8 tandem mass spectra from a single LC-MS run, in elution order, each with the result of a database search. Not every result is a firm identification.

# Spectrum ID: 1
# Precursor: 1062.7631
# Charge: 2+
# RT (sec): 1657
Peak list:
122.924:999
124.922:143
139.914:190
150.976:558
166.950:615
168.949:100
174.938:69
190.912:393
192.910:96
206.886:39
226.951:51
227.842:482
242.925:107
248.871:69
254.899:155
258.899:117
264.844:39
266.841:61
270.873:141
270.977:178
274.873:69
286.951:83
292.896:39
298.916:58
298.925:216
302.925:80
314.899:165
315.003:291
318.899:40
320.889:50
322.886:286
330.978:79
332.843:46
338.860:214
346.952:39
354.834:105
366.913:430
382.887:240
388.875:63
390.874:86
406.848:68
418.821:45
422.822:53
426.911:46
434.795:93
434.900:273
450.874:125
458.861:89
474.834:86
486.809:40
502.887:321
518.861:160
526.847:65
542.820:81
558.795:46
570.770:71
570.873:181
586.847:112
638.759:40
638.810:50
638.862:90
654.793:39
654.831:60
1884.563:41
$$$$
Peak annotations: -
Peptide call: no peptide assigned
Precursor neutral mass: 2123.512 Da

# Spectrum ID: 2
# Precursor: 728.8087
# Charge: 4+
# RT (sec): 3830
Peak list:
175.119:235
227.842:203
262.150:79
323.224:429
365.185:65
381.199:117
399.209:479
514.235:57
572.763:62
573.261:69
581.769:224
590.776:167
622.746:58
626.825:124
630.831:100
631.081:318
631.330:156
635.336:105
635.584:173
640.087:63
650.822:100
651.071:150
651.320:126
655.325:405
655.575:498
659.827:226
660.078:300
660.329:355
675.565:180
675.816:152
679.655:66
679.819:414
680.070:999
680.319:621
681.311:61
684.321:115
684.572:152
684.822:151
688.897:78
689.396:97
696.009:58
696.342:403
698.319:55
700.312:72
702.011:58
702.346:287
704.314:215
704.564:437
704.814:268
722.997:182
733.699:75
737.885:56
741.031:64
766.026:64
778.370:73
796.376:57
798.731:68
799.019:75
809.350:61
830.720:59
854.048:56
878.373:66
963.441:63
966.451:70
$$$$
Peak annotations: -
Peptide call: no confident match
Precursor neutral mass: 2911.206 Da

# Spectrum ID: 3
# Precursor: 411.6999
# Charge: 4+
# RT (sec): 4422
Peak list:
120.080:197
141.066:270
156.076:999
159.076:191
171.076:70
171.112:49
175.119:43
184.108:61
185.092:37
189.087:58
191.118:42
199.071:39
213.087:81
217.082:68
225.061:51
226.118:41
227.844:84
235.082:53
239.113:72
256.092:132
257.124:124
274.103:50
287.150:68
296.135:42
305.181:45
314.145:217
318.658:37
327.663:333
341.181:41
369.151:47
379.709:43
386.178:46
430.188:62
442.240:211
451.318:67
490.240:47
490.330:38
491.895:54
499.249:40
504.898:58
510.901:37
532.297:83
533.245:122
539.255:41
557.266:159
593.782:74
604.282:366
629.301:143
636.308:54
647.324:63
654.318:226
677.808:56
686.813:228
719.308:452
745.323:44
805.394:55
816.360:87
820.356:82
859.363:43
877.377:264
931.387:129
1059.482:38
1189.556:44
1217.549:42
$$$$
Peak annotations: -
Peptide call: no peptide assigned
Precursor neutral mass: 1642.770 Da

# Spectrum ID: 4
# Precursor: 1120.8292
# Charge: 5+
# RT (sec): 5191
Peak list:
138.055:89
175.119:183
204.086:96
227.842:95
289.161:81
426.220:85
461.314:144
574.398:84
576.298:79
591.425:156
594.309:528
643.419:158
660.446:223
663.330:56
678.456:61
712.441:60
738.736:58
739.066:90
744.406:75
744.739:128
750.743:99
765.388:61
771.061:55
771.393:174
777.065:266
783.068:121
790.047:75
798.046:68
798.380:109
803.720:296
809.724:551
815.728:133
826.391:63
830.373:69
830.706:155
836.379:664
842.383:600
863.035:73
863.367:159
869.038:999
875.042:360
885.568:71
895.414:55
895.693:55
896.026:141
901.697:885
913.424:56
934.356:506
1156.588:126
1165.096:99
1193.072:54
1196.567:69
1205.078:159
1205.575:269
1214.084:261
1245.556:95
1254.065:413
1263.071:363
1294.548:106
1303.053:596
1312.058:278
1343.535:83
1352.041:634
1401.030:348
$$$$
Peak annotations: -
Peptide call: no reliable match
Precursor neutral mass: 5599.110 Da

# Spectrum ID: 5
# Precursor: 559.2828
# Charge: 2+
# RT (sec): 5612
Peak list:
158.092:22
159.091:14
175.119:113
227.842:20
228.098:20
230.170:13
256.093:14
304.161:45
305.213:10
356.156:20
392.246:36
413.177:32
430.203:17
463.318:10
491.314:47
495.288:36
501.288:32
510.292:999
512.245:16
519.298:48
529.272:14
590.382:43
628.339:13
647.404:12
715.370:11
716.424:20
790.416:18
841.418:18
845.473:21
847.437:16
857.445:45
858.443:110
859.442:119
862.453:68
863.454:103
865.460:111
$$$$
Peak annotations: 175.119 y1 +R; 304.161 y2 +E; 392.246 b1 +[TMTpro]-S; 491.314 b2 +V; 590.382 b3 +V; 647.404 b4 +G; 158.092 y1-NH3; 430.203 y4-H3PO4; 529.272 y5-H3PO4; 628.339 y6-H3PO4; 716.424 b5-H3PO4; 845.473 b6-H3PO4; 463.318 a2; 510.292 precursor-H3PO4^2; 305.213 tag ion
Peptide call: [TMTpro]-SVVGS[Phospho]ER - high, 95%
Elemental formula: C37[13C]7H78N11[15N]2O18P
Mass error: +0.9 ppm
Backbone bonds with an ion: 6 of 6
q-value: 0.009
Precursor neutral mass: 1116.551 Da

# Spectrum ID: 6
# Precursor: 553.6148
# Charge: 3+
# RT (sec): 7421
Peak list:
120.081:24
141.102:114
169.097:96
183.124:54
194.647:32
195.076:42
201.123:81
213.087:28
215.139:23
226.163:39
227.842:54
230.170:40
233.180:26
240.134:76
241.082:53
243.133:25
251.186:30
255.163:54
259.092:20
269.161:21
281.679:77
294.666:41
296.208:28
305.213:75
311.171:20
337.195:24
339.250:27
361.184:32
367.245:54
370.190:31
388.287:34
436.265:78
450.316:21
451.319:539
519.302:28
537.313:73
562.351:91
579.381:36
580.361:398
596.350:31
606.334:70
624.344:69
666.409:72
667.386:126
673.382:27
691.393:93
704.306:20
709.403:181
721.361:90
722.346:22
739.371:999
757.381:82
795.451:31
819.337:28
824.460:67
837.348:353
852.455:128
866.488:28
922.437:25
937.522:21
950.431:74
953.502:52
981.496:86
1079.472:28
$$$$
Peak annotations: 451.319 y1 +K[TMTpro]; 226.163 y1^2; 580.361 y2 +E; 709.403 y3 +E; 837.348 b4; 950.431 b5 +L; 1079.472 b6 +E; 562.351 y2-H2O; 281.679 y2-H2O^2; 691.393 y3-H2O; 739.371 b4-H3PO4; 819.337 b4-H2O; 852.455 b5-H3PO4; 981.496 b6-H3PO4; 922.437 a5; 215.139 internal LE-CO; 241.082 internal EE-H2O; 243.133 internal LE; 259.092 internal EE; 305.213 tag ion
Peptide call: [TMTpro]-AS[Phospho]LT[Phospho]LEEK[TMTpro] - low, 55%
Precursor neutral mass: 1657.823 Da

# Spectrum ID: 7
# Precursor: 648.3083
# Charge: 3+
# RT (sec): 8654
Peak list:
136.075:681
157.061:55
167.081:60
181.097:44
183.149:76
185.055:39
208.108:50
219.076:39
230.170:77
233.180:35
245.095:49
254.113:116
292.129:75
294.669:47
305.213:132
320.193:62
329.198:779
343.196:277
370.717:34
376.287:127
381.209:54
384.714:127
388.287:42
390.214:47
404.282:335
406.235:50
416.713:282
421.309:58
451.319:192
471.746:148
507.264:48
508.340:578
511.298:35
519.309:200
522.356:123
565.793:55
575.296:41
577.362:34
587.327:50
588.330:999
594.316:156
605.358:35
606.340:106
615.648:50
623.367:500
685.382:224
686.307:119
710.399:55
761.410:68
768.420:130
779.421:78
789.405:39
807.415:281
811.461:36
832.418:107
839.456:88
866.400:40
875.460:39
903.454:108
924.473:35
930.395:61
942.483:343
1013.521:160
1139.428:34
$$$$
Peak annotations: -
Peptide call: unidentified
Precursor neutral mass: 1941.903 Da

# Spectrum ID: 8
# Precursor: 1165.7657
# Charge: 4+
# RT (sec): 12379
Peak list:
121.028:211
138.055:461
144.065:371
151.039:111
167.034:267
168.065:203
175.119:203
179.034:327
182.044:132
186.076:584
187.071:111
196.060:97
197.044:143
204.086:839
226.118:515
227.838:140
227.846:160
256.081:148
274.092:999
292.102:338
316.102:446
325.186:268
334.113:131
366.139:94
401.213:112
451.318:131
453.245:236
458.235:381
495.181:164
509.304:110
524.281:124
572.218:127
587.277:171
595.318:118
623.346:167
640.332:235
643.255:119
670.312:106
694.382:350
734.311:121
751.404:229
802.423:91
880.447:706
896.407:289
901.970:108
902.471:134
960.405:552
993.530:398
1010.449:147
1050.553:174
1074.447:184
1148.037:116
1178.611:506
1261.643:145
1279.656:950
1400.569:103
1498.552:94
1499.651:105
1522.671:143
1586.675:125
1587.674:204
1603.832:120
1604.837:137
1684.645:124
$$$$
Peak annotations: -
Peptide call: unidentified
Precursor neutral mass: 4659.034 Da

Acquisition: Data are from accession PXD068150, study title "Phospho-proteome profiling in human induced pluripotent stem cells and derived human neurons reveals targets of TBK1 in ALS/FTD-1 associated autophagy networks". The sample was obtained from Homo sapiens. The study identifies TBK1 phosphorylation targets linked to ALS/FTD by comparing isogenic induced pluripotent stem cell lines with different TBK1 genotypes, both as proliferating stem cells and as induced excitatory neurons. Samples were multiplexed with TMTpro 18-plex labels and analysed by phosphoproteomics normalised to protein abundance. Digest: trypsin. Which fragmentation method? HCD.